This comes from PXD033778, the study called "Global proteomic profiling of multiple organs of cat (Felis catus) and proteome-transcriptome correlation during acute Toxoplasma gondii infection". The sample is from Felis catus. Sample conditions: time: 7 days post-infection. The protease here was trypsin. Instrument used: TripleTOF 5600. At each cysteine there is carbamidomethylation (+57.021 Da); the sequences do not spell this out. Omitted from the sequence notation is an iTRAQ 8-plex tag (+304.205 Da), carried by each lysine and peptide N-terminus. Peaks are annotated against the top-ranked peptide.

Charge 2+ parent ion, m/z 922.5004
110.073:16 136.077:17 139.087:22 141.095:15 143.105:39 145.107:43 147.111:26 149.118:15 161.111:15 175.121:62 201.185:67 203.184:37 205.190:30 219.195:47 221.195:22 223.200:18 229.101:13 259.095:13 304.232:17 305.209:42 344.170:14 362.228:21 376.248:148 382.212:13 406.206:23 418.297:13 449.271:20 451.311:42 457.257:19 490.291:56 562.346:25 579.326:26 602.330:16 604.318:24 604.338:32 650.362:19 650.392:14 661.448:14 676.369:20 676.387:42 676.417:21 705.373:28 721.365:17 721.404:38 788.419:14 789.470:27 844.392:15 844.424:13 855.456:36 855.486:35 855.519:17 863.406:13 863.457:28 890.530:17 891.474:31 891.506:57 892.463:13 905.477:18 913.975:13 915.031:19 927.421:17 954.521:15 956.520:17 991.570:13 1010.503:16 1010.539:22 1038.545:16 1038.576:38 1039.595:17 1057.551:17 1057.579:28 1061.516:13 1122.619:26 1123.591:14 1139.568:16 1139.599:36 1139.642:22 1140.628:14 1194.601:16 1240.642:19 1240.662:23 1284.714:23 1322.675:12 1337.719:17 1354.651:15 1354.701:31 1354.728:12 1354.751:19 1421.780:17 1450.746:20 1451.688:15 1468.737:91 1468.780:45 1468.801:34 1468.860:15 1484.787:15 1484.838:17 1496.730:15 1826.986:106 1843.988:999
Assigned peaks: 175.121 -> y1 +R | 579.326 -> y5 | 650.362 -> y6 +A | 721.404 -> y7 +A | 891.506 -> y9 +GL | 1038.576 -> y10 +F | 1139.642 -> y11 +T | 1240.662 -> y12 +T | 1354.701 -> y13 +N | 1468.737 -> y14 +N | 376.248 -> b1 +A | 490.291 -> b2 +N | 604.338 -> b3 +N | 705.373 -> b4 +T | 1010.503 -> b7 +TFG | 1123.591 -> b8 +L | 1322.675 -> b11 +AAG | 1421.780 -> b12 +V | 406.206 -> y3-NH3 | 1450.746 -> y14-H2O | 788.419 -> b5-H2O | 913.975 -> precursor-NH3(2+) | 1843.988 -> precursor
First choice: ANNTTFGLAAGVFTR
Match confidence: very high
Modifications: only the fixed ones
Precursor error: -1.8 ppm
Bonds covered: 13 of 14
Protein: Aldehyde dehydrogenase domain-containing protein (ALDH9A1, A0ABI7W1L9)
Protein positions: 391-405
Observed mass: 1842.986 Da
Residues the ladder does not order: F13-T14